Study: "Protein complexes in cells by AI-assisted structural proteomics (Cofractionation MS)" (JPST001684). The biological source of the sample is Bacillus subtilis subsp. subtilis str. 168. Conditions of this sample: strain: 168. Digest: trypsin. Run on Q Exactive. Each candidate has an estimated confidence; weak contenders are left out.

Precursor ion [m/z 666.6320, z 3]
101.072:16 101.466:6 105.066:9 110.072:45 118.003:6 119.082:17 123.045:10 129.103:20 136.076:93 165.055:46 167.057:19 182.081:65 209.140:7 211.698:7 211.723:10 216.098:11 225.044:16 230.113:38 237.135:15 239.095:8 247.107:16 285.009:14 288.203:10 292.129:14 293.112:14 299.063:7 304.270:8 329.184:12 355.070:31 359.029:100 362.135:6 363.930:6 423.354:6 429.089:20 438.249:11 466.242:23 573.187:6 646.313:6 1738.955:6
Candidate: TQVHPWEREQYM(ox)SQY - highly likely, 90%
Formula: C88H124N24O28S
Monoisotopic mass: 1996.8738 Da
Precursor error: +0.2 ppm
From protein: Glutamine synthetase (glnA, P12425)
Protein's organism: Bacillus subtilis
Precursor neutral mass: 1996.874 Da
Fragment assignments: 101.07 -> imm. Q; 110.07 -> imm. H; 136.08 -> imm. Y; 182.08 -> y(1); 230.11 -> b(2); 292.13 -> y(2)-H2O; 293.11 -> y(2)-NH3; 329.18 -> b(3); 438.25 -> a(4); 466.24 -> b(4); 646.31 -> b(10)++